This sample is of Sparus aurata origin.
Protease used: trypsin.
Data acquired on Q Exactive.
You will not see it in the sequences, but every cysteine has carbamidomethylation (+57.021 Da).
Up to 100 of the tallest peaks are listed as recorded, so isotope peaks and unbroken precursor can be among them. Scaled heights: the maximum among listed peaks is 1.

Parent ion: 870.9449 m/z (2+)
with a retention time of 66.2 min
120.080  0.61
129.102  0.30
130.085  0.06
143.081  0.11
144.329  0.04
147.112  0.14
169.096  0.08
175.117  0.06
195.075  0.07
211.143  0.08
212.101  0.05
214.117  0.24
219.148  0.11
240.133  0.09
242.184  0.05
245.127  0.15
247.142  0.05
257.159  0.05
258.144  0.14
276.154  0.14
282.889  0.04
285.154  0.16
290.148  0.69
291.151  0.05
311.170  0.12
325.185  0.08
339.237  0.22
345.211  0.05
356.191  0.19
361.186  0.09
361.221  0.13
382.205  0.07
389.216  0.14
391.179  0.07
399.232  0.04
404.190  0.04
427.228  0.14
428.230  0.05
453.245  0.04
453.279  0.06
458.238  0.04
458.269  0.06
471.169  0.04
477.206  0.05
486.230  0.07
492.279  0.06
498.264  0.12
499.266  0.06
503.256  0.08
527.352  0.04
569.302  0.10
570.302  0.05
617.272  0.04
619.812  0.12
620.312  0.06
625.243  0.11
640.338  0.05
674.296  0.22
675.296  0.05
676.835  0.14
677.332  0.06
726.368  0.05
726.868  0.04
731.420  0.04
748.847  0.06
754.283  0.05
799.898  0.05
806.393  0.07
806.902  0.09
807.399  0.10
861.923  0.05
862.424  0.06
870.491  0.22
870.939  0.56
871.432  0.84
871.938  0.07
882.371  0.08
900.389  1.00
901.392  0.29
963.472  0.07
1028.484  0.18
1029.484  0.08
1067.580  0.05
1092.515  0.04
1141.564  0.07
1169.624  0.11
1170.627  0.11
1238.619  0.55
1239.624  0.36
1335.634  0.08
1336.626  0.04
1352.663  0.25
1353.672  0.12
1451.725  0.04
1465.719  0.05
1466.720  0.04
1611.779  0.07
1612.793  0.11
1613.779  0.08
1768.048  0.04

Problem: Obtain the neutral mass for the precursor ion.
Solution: 1739.875 Da = 2 × (m/z − 1.00728).

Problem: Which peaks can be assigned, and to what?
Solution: y1 +K (147.112), y2 +E (276.154), y3 +D (391.179), y5 +PE (617.272), y6 +G (674.296), y8 +PE (900.389), y9 +K (1028.484), y10 +L (1141.564), y11 +P (1238.619), y11^2 (619.812), y12 +N (1352.663), y12^2 (676.835), y13 +V (1451.725), y13^2 (726.368), y14^2 +F (799.898), b2 +AA (143.081), b3 +F (290.148), b4 +V (389.216), b5 +N (503.256), b10 (1067.580), b14 (1465.719), y1-H2O (129.102), y1-NH3 (130.085), y2-H2O (258.144), y8-H2O (882.371), y12-NH3 (1335.634), b5-NH3 (486.230), a4 (361.221), parent-NH3^2 (862.424), parent^2 (870.939), PL internal (211.143), NP internal (212.101), VN internal (214.117), FV-CO internal (219.148), LK internal (242.184), FV internal (247.142), VNP internal (311.170), NPL internal (325.185), PLK internal (339.237), FVN internal (361.186), NPLK internal (453.279), FVNP internal (458.238), PEDE internal (471.169), PEGPED internal (625.243), F immonium (120.080), b3+i (291.151), y11^2+i (620.312), y6+i (675.296), y12^2+i (677.332), y13^2+i (726.868), y8+i (901.392), y9+i (1029.484), y11+i (1239.624), y12+i (1353.672), b14+i (1466.720)

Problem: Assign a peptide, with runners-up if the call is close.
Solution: AAFVNPLKPEGPEDEK [near certain]

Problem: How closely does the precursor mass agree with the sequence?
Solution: That is an error of +1.3 ppm, since the calculated m/z is 870.9438.